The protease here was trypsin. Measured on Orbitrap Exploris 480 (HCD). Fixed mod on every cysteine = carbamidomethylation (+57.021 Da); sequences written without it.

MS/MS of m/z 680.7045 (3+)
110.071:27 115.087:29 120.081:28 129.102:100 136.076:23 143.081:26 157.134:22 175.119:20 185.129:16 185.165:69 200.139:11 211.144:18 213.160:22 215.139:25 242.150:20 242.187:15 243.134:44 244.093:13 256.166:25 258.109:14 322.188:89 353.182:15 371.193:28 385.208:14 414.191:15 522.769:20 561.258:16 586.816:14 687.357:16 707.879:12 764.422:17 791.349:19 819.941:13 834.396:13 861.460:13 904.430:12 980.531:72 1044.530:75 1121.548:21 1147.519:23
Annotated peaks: 175.119 = y1, 322.188 = y2, 687.357 = y5, 834.396 = y6, 1044.530 = y8, 522.769 = y8(2+), 586.816 = y9(2+), 707.879 = y11(2+), 764.422 = y12(2+), 143.081 = b2, 256.166 = b3, 385.208 = b4, 980.531 = y8-CH4SO, 819.941 = y13-NH3(2+), 115.087 = a2, 157.134 = int AL-CO, 185.129 = int AL, 211.144 = int PI, 215.139 = int LE-CO, 242.150 = int QL, 242.187 = int LK, 243.134 = int LE, 258.109 = int EQ, 353.182 = int LEQ-H2O, 371.193 = int LEQ, 110.071 = imm(H), 120.081 = imm(F)
Best hit: AALEQLELKPIM(ox)HLDFR (0.99)
Mods: oxidation on M12
Elemental formula: C92H150N24O26S
Calculated monoisotopic mass: 2039.0874 Da
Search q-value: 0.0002
Residues whose order the peaks leave open: E7-L8, P10-I11, H13-D15